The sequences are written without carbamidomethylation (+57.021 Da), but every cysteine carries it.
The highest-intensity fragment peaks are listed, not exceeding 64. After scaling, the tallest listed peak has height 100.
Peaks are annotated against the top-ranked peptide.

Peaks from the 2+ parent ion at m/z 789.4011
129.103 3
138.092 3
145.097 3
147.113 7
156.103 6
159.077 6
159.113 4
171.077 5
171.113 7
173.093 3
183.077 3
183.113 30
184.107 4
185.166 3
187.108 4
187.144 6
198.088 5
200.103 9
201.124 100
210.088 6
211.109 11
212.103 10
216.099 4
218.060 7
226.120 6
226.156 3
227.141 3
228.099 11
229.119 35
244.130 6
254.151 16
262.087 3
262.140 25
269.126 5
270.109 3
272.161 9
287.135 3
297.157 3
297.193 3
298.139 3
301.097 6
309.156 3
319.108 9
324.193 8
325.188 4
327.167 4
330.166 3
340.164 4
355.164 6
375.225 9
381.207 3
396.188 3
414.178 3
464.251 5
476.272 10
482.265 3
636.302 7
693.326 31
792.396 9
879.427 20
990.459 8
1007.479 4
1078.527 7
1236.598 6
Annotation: y1 +K (147.113), y2 +D (262.140), y3 +I (375.225), y4 +T (476.272), y5 +C (636.302), y6 +G (693.326), y7 +V (792.396), y8 +S (879.427), y9 +Q (1007.479), y10 +A (1078.527), y12 +GT (1236.598), b2 +EV (229.119), y1-H2O (129.103), y2-H2O (244.130), y9-NH3 (990.459), b2-H2O (211.109), b3-H2O (324.193), b5-H2O (482.265), a2 (201.124), int TA-CO (145.097), int GT (159.077), int SV-CO (159.113), int LG (171.113), int TA (173.093), int SV (187.108), int QS-H2O (198.088), int AQ (200.103), int QS (216.099), int GC (218.060), int LGT-H2O (254.151), int CT (262.087), int AQS-H2O (269.126), int LGT (272.161), int AQS (287.135), int GCT-H2O (301.097), int GCT (319.108), int TID (330.166)
Putative IDs: {"EVLGTAQSVGCTIDK": "99%"}
Formula: C65H112N18O25S
Calculated mass: 1576.7767 Da
Mass error: +7.0 ppm
Bond coverage: 12 of 14
Source protein: Large ribosomal subunit protein uL11 (MGAL_10B088256, A0A8B6CEW5)
Protein positions: 131-145
Protein's organism: Mytilus galloprovincialis
Measured neutral mass: 1576.788 Da

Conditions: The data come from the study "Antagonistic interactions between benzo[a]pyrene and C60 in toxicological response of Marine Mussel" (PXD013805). Source species: Mytilus galloprovincialis. Recorded for this sample: material: digestive gland. Proteins were cut into peptides with trypsin. Instrument | LTQ Orbitrap Velos.